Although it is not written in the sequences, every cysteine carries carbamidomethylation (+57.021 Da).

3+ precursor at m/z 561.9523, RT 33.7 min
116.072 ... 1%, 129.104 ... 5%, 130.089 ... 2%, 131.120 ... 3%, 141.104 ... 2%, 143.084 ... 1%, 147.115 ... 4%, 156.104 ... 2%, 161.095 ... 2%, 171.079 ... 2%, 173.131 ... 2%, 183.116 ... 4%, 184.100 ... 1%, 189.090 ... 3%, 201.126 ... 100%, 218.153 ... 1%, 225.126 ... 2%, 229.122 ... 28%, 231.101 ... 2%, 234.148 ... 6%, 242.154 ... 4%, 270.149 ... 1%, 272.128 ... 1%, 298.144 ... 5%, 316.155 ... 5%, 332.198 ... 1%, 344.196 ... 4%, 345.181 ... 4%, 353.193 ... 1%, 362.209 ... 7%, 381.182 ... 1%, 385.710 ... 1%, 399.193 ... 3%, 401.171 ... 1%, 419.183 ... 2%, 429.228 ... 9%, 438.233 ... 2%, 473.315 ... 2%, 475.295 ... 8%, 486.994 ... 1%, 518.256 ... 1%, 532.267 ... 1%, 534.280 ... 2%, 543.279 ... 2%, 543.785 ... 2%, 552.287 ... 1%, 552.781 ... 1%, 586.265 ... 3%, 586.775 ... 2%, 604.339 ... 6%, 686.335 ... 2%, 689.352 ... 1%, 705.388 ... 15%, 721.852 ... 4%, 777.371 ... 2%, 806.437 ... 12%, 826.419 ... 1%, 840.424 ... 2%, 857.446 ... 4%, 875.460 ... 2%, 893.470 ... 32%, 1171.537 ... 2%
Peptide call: IQASISEEHDEINAK, 99%
PTMs: none | Elemental formula: C70H114N20O28 | Theoretical neutral mass: 1682.8111 Da | Mass error: +14.2 ppm | Bonds covered: 8 of 14 | Source protein: RNA pseudouridylate synthase (BTBSAS_90089, A0A1D2LPP1) | Taxon: Brochothrix thermosphacta | Observed mass: 1682.835 Da | Order not fixed by the main ion series: I1-Q2, S4-I5, S6-E8, D10-I12
What each peak is: 129.10 [y1-18], 130.09 [y1-17], 147.12 [y1], 201.13 [y2-17], 218.15 [y2], 225.13 [b2-17], 242.15 [b2], 332.20 [y3], 345.18 [y6(2+)], 686.34 [y12(2+)], 689.35 [y6], 721.85 [y13(2+)], 777.37 [y14-17(2+)], 826.42 [y7], 840.42 [b8-18], 1171.54 [y10]
Probable co-eluting peptide: DLSTTEIQSK/2 at m/z 561.30, with 229.12 [b2], 234.15 [y2], 316.16 [b3], 362.21 [y3], 475.30 [y4], 518.26 [b5], 604.34 [y5], 705.39 [y6], 806.44 [y7], 893.47 [y8]

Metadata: Sample details: material: bacterial cells; medium: meat simulation medium; time: exponential growth phase. Cleaved with trypsin. Tandem mass spectra were obtained on Q Exactive HF-X by means of HCD fragmentation.